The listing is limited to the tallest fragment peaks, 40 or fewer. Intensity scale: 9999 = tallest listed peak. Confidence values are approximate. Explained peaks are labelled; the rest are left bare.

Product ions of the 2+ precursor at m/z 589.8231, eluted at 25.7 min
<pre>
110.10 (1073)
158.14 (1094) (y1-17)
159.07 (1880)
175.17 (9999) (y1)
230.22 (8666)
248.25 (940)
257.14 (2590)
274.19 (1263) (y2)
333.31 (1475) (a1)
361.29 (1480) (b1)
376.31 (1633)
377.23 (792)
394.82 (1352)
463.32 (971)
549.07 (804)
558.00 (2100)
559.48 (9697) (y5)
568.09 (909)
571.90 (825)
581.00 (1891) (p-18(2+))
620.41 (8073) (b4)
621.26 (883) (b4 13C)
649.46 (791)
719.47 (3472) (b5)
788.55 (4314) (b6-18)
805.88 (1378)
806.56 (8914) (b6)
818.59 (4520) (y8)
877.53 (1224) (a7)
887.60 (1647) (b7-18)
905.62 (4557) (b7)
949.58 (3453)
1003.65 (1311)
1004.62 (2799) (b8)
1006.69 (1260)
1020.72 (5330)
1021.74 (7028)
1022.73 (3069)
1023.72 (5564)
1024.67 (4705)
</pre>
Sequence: [+229.1629]-MGSDVSVVR (0.99)
Modified residues: a TMT 6/10/11-plex tag on the N-terminus; Chemical formula: C46[13C]4H88N13[15N]O16S; Precursor error: -1.0 ppm; Share of listed intensity explained: 54%; Bond coverage: 6 of 8

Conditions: The sample was sourced from Homo sapiens. Cleavage enzyme: trypsin. Tandem mass spectra were obtained on Orbitrap Fusion by means of HCD fragmentation. Fragment tolerance: 0.5 m/z.